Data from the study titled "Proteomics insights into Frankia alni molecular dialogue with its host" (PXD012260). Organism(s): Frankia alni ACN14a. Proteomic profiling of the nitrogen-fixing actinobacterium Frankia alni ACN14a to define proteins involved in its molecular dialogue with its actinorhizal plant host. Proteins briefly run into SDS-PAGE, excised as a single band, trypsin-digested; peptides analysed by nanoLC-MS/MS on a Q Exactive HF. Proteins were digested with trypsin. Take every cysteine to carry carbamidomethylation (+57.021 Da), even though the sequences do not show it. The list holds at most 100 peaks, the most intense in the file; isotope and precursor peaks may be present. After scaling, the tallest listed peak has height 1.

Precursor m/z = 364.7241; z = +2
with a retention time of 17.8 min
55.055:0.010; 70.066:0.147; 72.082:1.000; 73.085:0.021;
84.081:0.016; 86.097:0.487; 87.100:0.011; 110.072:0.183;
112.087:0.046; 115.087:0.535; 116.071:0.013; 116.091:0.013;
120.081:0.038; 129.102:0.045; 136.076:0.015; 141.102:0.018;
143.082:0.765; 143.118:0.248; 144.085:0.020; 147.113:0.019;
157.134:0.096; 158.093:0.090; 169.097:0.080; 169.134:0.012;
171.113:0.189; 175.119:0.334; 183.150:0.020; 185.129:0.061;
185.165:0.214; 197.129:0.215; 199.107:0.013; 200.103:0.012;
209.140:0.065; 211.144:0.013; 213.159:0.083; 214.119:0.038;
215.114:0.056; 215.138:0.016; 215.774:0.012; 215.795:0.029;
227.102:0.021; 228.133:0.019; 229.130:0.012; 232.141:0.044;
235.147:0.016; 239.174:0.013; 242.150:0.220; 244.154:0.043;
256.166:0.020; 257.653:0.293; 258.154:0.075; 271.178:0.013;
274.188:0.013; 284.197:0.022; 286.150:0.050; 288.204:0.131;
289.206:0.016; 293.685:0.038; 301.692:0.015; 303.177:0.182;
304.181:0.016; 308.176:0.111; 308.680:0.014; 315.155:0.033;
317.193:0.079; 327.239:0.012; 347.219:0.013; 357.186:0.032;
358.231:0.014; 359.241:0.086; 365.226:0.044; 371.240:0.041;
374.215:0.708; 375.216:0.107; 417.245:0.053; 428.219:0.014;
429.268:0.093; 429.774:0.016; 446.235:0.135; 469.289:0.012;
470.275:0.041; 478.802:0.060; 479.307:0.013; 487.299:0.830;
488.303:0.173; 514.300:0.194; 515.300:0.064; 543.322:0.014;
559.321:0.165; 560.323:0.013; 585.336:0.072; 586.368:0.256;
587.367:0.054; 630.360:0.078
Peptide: AAVLAAGR
Posterior probability: 99%
Also possible: none
Elemental formula: C31H57N11O9
Calculated mass: 727.4341 Da
Precursor mass error: -0.6 ppm
Backbone bonds with an ion: 6 of 7
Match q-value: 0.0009
Source protein: LmbE-like protein (FRAAL6435, Q0RBX2)
Position in protein: 163-170
Protein's organism: Frankia alni
Measured neutral mass: 727.434 Da
Stretches of unproven order: none
Ions assigned: 175.119 y1, 232.141 y2, 303.177 y3, 374.215 y4, 487.299 y5, 244.154 y5^2, 586.368 y6, 293.685 y6^2, 143.082 b2, 242.150 b3, 158.093 y1-NH3, 215.114 y2-NH3, 286.150 y3-NH3, 357.186 y4-NH3, 470.275 y5-NH3, 115.087 a2, 143.118 AV-CO internal, 157.134 LA-CO internal, 171.113 AV internal, 185.129 LA internal, 185.165 VL-CO internal, 200.103 AAG internal, 213.159 VL internal, 256.166 LAA internal, 284.197 AVL internal, 72.082 immonium V, 86.097 immonium L/I, 112.087 immonium R-NH3, 73.085 immonium V 13C, 87.100 immonium L/I 13C, 116.091 a2 13C, 144.085 b2 13C, 304.181 y3 13C, 375.216 y4 13C, 488.303 y5 13C, 587.367 y6 13C